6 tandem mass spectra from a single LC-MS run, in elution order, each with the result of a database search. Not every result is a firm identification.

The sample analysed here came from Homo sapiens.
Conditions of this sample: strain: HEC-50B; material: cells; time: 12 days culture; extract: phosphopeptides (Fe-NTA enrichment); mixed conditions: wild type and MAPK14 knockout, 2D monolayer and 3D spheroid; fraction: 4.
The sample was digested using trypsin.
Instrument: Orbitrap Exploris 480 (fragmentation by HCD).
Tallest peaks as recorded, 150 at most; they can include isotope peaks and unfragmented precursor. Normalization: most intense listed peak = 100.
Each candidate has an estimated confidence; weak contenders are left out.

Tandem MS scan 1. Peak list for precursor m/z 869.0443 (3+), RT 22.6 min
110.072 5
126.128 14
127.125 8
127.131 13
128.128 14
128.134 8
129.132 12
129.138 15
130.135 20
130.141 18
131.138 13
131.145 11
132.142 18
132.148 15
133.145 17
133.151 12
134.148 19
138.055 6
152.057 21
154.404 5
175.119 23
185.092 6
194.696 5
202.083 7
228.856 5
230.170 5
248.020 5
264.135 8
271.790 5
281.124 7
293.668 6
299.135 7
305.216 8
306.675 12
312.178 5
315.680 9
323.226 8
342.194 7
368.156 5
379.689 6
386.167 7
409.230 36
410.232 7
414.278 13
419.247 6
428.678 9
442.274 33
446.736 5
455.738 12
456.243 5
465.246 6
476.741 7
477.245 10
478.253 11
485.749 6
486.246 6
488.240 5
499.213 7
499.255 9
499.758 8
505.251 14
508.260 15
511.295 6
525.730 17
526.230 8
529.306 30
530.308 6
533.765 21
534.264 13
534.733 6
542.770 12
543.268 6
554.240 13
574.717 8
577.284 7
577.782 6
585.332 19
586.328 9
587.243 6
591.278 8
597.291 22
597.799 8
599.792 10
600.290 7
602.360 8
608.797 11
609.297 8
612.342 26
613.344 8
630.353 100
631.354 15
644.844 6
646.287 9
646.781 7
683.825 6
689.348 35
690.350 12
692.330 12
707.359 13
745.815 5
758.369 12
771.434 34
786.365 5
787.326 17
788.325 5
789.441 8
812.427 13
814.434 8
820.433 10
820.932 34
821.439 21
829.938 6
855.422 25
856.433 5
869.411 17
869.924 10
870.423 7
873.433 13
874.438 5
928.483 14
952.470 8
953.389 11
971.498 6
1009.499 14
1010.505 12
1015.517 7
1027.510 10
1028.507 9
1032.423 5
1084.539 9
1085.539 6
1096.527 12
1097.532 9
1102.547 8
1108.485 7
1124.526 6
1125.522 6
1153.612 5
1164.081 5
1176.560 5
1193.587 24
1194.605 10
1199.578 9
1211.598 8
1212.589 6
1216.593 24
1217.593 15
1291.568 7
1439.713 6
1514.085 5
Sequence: (tmtpro)-HSTPSNSSNPSGPPS(ph)PNS(ph)PHR
Conf.: 0.65
Other contenders: (tmtpro)-HSTPSNSSNPS(ph)GPPSPNS(ph)PHR (prob. 0.30)
From protein: Serine/threonine-protein kinase MRCK beta (CDC42BPB, Q9Y5S2)
Protein positions: 1676-1696
Peak labels (top candidate): 175.12: y1, 312.18: y2, 409.23: y3, 787.33: y6, 574.72: y9 2+, 442.27: b1, 529.31: b2, 630.35: b3, 315.68: b3 2+, 814.43: b5, 928.48: b6, 1015.52: b7, 508.26: b7 2+, 1102.55: b8, 1216.59: b9, 608.80: b9 2+, 478.25: y4-H3PO4, 689.35: y6-H3PO4, 428.68: y7-H3PO4 2+, 525.73: y9-H3PO4 2+, 554.24: y10-H3PO4 2+, 1291.57: y12-H3PO4, 646.29: y12-H3PO4 2+, 511.30: b2-H2O, 612.34: b3-H2O, 306.68: b3-H2O 2+, 455.74: b6-H2O 2+, 499.26: b7-H2O 2+, 1084.54: b8-H2O, 542.77: b8-H2O 2+, 599.79: b9-H2O 2+, 692.33: b11-NH3 2+, 414.28: a1, 602.36: a3, 185.09: internal PS, 202.08: internal SN, 281.12: internal PSN-H2O, 299.14: internal PSN, 386.17: internal PSNS, 587.24: internal PSNSSN, 110.07: immonium H, 305.22: tag ion, 126.13: reporter ion, 127.13: reporter ion, 127.13: reporter ion, 128.13: reporter ion, 128.13: reporter ion, 129.13: reporter ion, 129.14: reporter ion, 130.14: reporter ion, 130.14: reporter ion, 131.14: reporter ion, 131.15: reporter ion, 132.14: reporter ion, 132.15: reporter ion, 133.15: reporter ion, 133.15: reporter ion, 134.15: reporter ion, 410.23: y3 M+1, 456.24: b6-H2O 2+ M+1, 499.76: b7-H2O 2+ M+1, 526.23: y9-H3PO4 2+ M+1, 530.31: b2 M+1, 543.27: b8-H2O 2+ M+1, 600.29: b9-H2O 2+ M+1, 609.30: b9 2+ M+1, 613.34: b3-H2O M+1, 631.35: b3 M+1, 690.35: y6-H3PO4 M+1, 788.33: y6 M+1, 1085.54: b8-H2O M+1, 1217.59: b9 M+1

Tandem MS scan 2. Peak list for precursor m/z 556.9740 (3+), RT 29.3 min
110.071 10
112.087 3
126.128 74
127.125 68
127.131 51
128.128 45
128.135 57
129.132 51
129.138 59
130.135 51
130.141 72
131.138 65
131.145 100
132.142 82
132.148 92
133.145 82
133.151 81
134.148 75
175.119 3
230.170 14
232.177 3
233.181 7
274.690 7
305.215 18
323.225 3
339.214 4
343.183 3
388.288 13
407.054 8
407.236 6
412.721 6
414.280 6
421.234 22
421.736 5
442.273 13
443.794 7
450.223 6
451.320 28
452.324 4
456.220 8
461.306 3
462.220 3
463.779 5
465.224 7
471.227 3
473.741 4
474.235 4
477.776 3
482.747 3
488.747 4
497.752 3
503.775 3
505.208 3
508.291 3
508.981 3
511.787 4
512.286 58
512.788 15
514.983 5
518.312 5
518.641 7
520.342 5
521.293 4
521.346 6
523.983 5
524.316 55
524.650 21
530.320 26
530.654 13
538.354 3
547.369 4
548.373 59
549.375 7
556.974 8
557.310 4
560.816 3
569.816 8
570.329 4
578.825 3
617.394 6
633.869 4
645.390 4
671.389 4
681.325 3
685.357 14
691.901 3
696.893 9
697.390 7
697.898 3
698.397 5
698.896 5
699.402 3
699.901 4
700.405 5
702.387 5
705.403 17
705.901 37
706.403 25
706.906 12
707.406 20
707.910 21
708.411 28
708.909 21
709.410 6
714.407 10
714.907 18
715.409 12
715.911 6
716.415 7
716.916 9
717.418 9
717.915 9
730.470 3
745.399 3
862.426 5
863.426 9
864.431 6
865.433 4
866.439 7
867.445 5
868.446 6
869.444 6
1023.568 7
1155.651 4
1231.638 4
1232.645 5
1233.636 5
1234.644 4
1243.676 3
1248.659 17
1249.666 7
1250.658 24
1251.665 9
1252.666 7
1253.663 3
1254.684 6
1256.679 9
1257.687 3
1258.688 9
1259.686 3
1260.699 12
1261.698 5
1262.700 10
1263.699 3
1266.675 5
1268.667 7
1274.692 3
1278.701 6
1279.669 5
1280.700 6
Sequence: (tmtpro)-HQDRLS(ph)PK(tmtpro)
Conf.: 0.99
Calculated mass: 1667.9006 Da
From protein: Isoform 2 of Coiled-coil domain-containing protein 50 (CCDC50, Q8IVM0-2)
Protein positions: 271-278
Peak labels: 451.32: y1, 548.37: y2, 274.69: y2 2+, 442.27: b1, 570.33: b2, 685.36: b3, 343.18: b3 2+, 421.23: b4 2+, 477.78: b5 2+, 617.39: y3-H3PO4, 443.79: y5-H3PO4 2+, 412.72: b4-NH3 2+, 1023.57: b6-H3PO4, 512.29: b6-H3PO4 2+, 560.82: b7-H3PO4 2+, 414.28: a1, 524.32: prec-H3PO4 3+, 556.97: prec 3+, 110.07: immonium H, 112.09: immonium R-NH3, 305.22: tag ion, 126.13: reporter ion, 127.13: reporter ion, 127.13: reporter ion, 128.13: reporter ion, 128.14: reporter ion, 129.13: reporter ion, 129.14: reporter ion, 130.14: reporter ion, 130.14: reporter ion, 131.14: reporter ion, 131.15: reporter ion, 132.14: reporter ion, 132.15: reporter ion, 133.15: reporter ion, 133.15: reporter ion, 134.15: reporter ion, 421.74: b4 2+ M+1, 452.32: y1 M+1, 512.79: b6-H3PO4 2+ M+1, 524.65: prec-H3PO4 3+ M+1, 549.38: y2 M+1, 557.31: prec 3+ M+1

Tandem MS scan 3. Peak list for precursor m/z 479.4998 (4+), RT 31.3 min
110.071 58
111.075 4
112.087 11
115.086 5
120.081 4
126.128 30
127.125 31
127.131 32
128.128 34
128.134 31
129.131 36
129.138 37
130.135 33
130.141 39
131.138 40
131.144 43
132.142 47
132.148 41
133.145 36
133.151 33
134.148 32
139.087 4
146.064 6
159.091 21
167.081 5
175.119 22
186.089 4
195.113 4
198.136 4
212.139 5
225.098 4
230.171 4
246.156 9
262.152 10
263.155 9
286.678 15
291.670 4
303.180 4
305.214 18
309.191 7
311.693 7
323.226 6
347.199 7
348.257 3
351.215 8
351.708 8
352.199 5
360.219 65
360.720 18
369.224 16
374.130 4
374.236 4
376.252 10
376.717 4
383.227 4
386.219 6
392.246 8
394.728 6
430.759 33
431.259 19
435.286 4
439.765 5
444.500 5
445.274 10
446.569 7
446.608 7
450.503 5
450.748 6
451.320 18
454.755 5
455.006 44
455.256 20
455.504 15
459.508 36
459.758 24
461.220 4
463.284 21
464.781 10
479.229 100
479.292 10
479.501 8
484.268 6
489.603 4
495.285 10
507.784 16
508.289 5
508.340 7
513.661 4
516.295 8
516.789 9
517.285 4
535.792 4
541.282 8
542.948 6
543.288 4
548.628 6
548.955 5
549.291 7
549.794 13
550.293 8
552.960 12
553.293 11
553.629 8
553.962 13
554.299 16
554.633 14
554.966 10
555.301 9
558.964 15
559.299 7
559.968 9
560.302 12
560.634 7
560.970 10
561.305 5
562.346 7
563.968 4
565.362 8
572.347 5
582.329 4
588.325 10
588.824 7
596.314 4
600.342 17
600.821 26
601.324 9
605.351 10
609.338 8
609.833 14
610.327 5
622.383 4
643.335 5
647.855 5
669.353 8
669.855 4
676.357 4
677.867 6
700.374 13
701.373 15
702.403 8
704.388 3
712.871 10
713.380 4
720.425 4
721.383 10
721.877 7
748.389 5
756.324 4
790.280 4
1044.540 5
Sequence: (tmtpro)-ASHWSRS(ph)PPRPPR
Conf.: 0.98
Calculated mass: 1913.9699 Da
Peak labels: 175.12: y1, 369.22: y3, 622.38: y5, 311.69: y5 2+, 360.22: y6 2+, 376.25: b1, 463.28: b2, 600.34: b3, 351.22: y3-H2O, 352.20: y3-NH3, 605.35: y5-NH3, 303.18: y5-NH3 2+, 702.40: y6-NH3, 351.71: y6-NH3 2+, 394.73: y7-H3PO4 2+, 516.30: y9-H3PO4 2+, 609.34: y10-H3PO4 2+, 677.87: y11-H3PO4 2+, 721.38: y12-H3PO4 2+, 445.27: b2-H2O, 582.33: b3-H2O, 291.67: b3-H2O 2+, 549.79: b7-H3PO4 2+, 348.26: a1, 435.29: a2, 572.35: a3, 455.01: prec-H3PO4 4+, 479.50: prec 4+, 110.07: immonium H, 112.09: immonium R-NH3, 159.09: immonium W, 305.21: tag ion, 126.13: reporter ion, 127.13: reporter ion, 127.13: reporter ion, 128.13: reporter ion, 128.13: reporter ion, 129.13: reporter ion, 129.14: reporter ion, 130.14: reporter ion, 130.14: reporter ion, 131.14: reporter ion, 131.14: reporter ion, 132.14: reporter ion, 132.15: reporter ion, 133.15: reporter ion, 133.15: reporter ion, 134.15: reporter ion, 111.08: immonium H M+1, 360.72: y6 2+ M+1, 455.26: prec-H3PO4 4+ M+1, 455.50: prec-H3PO4 4+ M+2, 550.29: b7-H3PO4 2+ M+1

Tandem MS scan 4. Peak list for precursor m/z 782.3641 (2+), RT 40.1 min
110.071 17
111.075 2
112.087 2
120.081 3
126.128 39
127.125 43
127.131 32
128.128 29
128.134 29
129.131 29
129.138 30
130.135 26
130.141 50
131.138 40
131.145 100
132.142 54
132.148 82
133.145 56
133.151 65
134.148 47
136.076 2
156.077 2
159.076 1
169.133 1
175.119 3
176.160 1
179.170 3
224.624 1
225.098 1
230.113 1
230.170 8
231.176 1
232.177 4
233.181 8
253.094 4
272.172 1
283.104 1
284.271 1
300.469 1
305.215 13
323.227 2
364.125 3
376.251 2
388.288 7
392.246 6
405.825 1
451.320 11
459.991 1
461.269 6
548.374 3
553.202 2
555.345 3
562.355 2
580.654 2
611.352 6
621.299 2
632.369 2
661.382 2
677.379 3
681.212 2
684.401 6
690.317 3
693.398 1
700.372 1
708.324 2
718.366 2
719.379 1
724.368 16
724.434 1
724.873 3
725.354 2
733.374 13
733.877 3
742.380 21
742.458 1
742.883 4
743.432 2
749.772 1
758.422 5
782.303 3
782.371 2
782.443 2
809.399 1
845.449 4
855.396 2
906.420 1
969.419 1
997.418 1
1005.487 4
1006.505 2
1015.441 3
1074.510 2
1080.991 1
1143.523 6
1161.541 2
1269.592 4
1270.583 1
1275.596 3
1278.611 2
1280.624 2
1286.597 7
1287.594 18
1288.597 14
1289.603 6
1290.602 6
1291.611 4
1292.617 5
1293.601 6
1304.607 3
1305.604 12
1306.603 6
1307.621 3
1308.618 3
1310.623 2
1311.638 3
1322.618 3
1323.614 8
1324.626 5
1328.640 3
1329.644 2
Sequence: (tmtpro)-SS(ph)C(cam)SFC(cam)K(tmtpro)
Conf.: 0.98
Calculated mass: 1562.7119 Da
From protein: RNA-binding protein 6 (RBM6, P78332)
Protein positions: 554-560
Peak labels: 451.32: y1, 611.35: y2, 758.42: y3, 845.45: y4, 1005.49: y5, 392.25: b1, 1074.51: y6-H3PO4, 461.27: b2-H3PO4, 621.30: b3-H3PO4, 708.32: b4-H3PO4, 855.40: b5-H3PO4, 1015.44: b6-H3PO4, 733.37: prec-H3PO4 2+, 120.08: immonium F, 305.22: tag ion, 126.13: reporter ion, 127.13: reporter ion, 127.13: reporter ion, 128.13: reporter ion, 128.13: reporter ion, 129.13: reporter ion, 129.14: reporter ion, 130.14: reporter ion, 130.14: reporter ion, 131.14: reporter ion, 131.15: reporter ion, 132.14: reporter ion, 132.15: reporter ion, 133.15: reporter ion, 133.15: reporter ion, 134.15: reporter ion, 733.88: prec-H3PO4 2+ M+1

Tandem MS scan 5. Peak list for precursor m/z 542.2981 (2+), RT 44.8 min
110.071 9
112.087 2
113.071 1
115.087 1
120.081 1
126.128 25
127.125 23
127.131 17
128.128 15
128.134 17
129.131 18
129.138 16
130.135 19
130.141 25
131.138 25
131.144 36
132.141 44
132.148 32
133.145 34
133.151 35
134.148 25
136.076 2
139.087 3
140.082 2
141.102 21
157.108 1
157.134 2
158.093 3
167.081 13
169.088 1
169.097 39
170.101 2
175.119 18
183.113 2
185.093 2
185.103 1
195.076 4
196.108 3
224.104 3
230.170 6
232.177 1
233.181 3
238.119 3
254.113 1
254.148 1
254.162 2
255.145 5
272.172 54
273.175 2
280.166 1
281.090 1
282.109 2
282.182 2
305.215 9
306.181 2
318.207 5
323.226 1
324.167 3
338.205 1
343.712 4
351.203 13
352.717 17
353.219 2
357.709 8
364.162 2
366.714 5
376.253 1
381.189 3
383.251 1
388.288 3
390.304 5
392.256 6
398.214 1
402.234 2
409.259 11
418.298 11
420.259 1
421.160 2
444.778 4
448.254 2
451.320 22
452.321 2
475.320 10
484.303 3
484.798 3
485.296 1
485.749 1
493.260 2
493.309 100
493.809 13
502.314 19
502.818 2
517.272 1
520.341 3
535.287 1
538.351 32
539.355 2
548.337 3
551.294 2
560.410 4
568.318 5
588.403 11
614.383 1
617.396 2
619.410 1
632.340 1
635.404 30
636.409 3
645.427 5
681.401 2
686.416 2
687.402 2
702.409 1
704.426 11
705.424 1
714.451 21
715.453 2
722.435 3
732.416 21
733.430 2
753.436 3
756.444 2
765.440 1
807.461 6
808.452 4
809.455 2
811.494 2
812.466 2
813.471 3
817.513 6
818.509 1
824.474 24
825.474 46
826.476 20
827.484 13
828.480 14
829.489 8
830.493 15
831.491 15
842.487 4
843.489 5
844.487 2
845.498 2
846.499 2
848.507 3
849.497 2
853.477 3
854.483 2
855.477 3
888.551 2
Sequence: (tmtpro)-AVLGS(ph)PR
Conf.: 0.99
Calculated mass: 1082.5810 Da
From protein: Brevican core protein (BCAN, Q96GW7)
Protein positions: 70-76
Peak labels: 175.12: y1, 272.17: y2, 376.25: b1, 475.32: b2, 588.40: b3, 645.43: b4, 157.11: y1-H2O, 158.09: y1-NH3, 254.16: y2-H2O, 255.15: y2-NH3, 421.16: y3-H2O, 398.21: y4-H3PO4, 714.45: b5-H3PO4, 811.49: b6-H3PO4, 560.41: a3, 493.31: prec-H3PO4 2+, 112.09: immonium R-NH3, 305.22: tag ion, 126.13: reporter ion, 127.13: reporter ion, 127.13: reporter ion, 128.13: reporter ion, 128.13: reporter ion, 129.13: reporter ion, 129.14: reporter ion, 130.14: reporter ion, 130.14: reporter ion, 131.14: reporter ion, 131.14: reporter ion, 132.14: reporter ion, 132.15: reporter ion, 133.15: reporter ion, 133.15: reporter ion, 134.15: reporter ion, 273.18: y2 M+1, 493.81: prec-H3PO4 2+ M+1, 715.45: b5-H3PO4 M+1

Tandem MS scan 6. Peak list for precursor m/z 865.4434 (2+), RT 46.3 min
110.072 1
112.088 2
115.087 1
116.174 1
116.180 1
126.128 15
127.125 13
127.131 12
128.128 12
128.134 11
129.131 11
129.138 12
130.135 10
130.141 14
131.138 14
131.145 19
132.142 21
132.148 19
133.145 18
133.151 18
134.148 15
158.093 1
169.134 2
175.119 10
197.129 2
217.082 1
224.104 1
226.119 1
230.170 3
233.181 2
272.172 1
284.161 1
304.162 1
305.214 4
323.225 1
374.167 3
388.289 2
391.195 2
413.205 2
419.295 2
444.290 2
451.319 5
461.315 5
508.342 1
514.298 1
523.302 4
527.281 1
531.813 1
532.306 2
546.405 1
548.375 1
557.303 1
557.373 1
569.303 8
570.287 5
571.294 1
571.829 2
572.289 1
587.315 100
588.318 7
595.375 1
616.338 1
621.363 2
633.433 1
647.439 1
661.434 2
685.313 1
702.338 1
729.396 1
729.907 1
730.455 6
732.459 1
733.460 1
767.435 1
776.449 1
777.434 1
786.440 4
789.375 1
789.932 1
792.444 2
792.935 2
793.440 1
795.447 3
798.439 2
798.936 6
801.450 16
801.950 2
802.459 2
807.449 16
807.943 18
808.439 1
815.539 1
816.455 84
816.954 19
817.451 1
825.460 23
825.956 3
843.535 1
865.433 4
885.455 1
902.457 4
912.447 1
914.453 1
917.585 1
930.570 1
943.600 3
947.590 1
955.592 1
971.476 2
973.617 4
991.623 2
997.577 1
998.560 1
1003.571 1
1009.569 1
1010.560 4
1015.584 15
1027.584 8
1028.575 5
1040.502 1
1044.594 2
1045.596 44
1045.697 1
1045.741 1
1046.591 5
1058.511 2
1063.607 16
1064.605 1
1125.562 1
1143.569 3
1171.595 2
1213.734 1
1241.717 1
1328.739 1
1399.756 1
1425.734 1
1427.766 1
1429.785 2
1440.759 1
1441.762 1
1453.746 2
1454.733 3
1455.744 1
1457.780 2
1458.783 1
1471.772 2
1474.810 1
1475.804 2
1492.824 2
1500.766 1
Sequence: (tmtpro)-RLSS(ph)LSDPVSER
Conf.: 0.98
Calculated mass: 1728.8732 Da
From protein: Sorbin and SH3 domain-containing protein 1 (SORBS1, Q9BX66)
Protein positions: 323-334
Peak labels: 175.12: y1, 304.16: y2, 391.20: y3, 587.32: y5, 702.34: y6, 789.38: y7, 902.46: y8, 461.32: b1, 661.43: b3, 1143.57: b7, 572.29: b7 2+, 158.09: y1-NH3, 374.17: y3-NH3, 569.30: y5-H2O, 570.29: y5-NH3, 685.31: y6-NH3, 971.48: y9-H3PO4, 1058.51: y10-H3PO4, 1171.60: y11-H3PO4, 557.37: b2-NH3, 730.46: b4-H3PO4, 843.54: b5-H3PO4, 930.57: b6-H3PO4, 1045.60: b7-H3PO4, 1125.56: b7-H2O, 523.30: b7-H3PO4 2+, 571.83: b8-H3PO4 2+, 1241.72: b9-H3PO4, 621.36: b9-H3PO4 2+, 1328.74: b10-H3PO4, 1457.78: b11-H3PO4, 729.40: b11-H3PO4 2+, 546.41: a2, 633.43: a3, 816.46: prec-H3PO4 2+, 169.13: internal PV-CO, 197.13: internal PV, 217.08: internal SE, 284.16: internal PVS, 413.21: internal LSDP, 112.09: immonium R-NH3, 305.21: tag ion, 126.13: reporter ion, 127.13: reporter ion, 127.13: reporter ion, 128.13: reporter ion, 128.13: reporter ion, 129.13: reporter ion, 129.14: reporter ion, 130.14: reporter ion, 130.14: reporter ion, 131.14: reporter ion, 131.15: reporter ion, 132.14: reporter ion, 132.15: reporter ion, 133.15: reporter ion, 133.15: reporter ion, 134.15: reporter ion, 571.29: y5-NH3 M+1, 588.32: y5 M+1, 816.95: prec-H3PO4 2+ M+1, 817.45: prec-H3PO4 2+ M+2, 1046.59: b7-H3PO4 M+1, 1458.78: b11-H3PO4 M+1